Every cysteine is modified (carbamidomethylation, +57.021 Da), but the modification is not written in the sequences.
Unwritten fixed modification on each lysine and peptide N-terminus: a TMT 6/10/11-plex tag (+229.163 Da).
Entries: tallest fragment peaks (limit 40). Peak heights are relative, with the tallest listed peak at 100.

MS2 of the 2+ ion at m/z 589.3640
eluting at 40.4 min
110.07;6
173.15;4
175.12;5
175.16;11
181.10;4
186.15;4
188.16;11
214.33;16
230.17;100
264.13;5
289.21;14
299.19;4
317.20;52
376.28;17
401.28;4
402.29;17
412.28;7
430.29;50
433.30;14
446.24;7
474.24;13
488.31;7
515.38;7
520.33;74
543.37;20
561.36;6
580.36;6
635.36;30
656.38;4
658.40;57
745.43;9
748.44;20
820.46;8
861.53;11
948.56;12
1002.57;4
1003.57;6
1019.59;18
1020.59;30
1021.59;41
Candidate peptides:
1) SLIDSGK, 0.99
Formula: C46[13C]8H94N10[15N]2O16
Error: +1.2 ppm
Cleavages seen: 6 of 6
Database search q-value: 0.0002
Neutral mass: 1176.713 Da
Fragment ions: 230.17 = intact tag; 289.21 = a1; 317.20 = b1; 376.28 = y1; 402.29 = a2; 412.28 = b2-H2O; 430.29 = b2; 433.30 = y2; 515.38 = a3; 520.33 = y3; 543.37 = b3; 580.36 = prec-H2O(2+); 635.36 = y4; 658.40 = b4; 745.43 = b5; 748.44 = y5; 861.53 = y6

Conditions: Proteins were proteolysed with trypsin.